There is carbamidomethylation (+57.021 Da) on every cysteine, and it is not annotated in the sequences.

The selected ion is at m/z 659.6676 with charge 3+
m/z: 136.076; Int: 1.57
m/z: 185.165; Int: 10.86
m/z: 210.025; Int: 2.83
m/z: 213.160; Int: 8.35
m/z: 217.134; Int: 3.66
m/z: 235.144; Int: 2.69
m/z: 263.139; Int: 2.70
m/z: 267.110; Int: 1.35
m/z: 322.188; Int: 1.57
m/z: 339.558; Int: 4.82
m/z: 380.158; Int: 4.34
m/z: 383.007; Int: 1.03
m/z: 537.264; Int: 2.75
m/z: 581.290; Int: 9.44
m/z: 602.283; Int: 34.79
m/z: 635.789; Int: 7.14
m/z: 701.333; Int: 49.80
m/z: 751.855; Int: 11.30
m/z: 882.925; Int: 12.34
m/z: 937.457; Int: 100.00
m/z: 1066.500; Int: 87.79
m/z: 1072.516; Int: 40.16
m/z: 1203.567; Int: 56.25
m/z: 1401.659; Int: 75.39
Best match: LVVYTPTHEGGLEMQFR
Confidence: 0.99
Also possible: none found
Elemental formula: C89H137N23O26S | Theoretical neutral mass: 1975.9826 Da | Precursor mass error: -0.8 ppm | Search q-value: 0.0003 | Protein: Tenascin (TNC, P24821) | Location: 653-669 | Taxon: Homo sapiens | Neutral mass: 1975.981 Da | Order not shown by the fragments: L1-V2, V3-Y4, P6-T7, G10-E13, M14-Q15, F16-R17
Interpreted peaks:
- Y immonium, 136.08
- a2, 185.17
- b2, 213.16
- int(VY-CO), 235.14
- int(VY), 263.14
- int(HE), 267.11
- y2, 322.19
- y4, 581.29
- y10²⁺, 602.28
- y12²⁺, 701.33
- y13²⁺, 751.86
- y15²⁺, 882.93
- y8, 937.46
- y9, 1066.50
- y10, 1203.57
- y12, 1401.66

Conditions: The sample was sourced from Homo sapiens. Conditions of this sample: clinical group: ovarian cancer metastasis; extract: ECM enrichment, urea solubilization, trypsin digest. Proteins were proteolysed with trypsin. MS instrument: Q Exactive.